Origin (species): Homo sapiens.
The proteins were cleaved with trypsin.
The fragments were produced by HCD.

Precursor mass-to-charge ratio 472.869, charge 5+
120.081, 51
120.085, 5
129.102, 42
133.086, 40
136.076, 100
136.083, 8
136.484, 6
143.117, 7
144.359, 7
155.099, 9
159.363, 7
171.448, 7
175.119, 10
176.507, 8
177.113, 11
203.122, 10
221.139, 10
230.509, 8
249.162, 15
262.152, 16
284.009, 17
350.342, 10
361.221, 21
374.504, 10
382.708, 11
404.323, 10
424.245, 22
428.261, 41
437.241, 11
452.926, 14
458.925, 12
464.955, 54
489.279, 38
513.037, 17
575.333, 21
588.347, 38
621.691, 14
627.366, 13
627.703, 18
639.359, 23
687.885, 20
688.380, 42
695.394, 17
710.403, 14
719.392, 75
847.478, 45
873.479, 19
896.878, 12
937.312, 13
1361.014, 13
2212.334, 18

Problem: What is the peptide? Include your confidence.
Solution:
1) IYGFVHRIPPSFVKMVQVSR: 99%

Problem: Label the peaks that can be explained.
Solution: Imm-F at 120.081 | Imm-Y at 136.076 | y1 at 175.119 | a2 at 249.162 | y2 at 262.152 | y3 at 361.221 | y7(2+) at 424.245 | b7(2+) at 437.241 | y12(3+) at 458.925 | y4 at 489.279 | y5 at 588.347 | y16(3+) at 627.366 | y16(3+) isotope at 627.703 | y11(2+) at 639.359 | y12(2+) at 687.885 | y18(3+) at 695.394 | y6 at 719.392 | y7 at 847.478 | b7 at 873.479